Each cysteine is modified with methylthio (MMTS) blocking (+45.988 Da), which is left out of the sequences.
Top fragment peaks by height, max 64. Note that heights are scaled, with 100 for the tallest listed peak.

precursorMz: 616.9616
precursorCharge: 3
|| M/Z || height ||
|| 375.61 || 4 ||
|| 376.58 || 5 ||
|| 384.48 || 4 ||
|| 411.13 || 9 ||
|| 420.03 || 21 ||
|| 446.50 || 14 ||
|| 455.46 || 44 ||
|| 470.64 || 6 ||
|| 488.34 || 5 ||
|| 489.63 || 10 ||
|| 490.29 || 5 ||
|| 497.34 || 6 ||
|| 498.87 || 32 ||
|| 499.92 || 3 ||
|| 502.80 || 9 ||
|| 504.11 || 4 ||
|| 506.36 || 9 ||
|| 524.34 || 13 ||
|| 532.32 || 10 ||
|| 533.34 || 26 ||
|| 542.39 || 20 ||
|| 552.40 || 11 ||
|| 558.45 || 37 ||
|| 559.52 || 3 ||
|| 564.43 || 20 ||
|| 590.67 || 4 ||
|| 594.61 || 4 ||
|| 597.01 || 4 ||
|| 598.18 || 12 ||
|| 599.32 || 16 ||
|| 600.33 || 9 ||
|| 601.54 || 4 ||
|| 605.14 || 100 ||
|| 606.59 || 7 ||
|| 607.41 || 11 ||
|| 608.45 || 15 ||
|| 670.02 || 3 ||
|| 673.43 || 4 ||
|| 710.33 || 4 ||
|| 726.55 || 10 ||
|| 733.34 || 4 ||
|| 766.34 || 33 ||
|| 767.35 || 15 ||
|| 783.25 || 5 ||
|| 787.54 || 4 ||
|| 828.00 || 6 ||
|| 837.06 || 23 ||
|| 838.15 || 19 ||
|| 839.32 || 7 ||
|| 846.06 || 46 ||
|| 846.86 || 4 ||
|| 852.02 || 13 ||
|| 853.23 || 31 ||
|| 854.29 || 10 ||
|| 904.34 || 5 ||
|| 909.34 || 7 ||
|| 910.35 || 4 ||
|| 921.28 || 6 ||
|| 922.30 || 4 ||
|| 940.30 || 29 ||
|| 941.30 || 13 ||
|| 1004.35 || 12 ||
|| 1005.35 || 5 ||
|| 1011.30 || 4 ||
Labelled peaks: 504.11 (y(4)); 766.34 (y(6) +FD); 853.23 (y(7) +S); 940.30 (y(8) +S); 1011.30 (y(9) +A); 506.36 (y(9)++); 846.06 (y(16)++); 564.43 (y(16)+++); 420.03 (b(9)++); 909.34 (b(10) +A); 455.46 (b(10)++); 498.87 (b(11)++ +S); 542.39 (b(12)++ +S); 673.43 (b(14)++ +FD); 852.02 (b(17)++ +DLE); 489.63 (b(11)-H2O++); 854.29 (y(7) iso1); 910.35 (b(10) iso1); 941.30 (y(8) iso1)
Candidates:
  SAPRPNSGAASSFDDLEK (confidence 99%)
Modifications: none
Molecular formula: C77H121N23O30
Calculated monoisotopic mass: 1847.8650 Da
Error: -1.1 ppm
Bond coverage: 7 of 17
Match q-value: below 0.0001

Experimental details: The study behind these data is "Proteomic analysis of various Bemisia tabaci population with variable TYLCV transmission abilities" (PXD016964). The sample originates from Bemisia tabaci. Digestion enzyme: trypsin. For these measurements the instrument was LTQ Orbitrap Velos. Fragment m/z values are accurate only to about 0.5.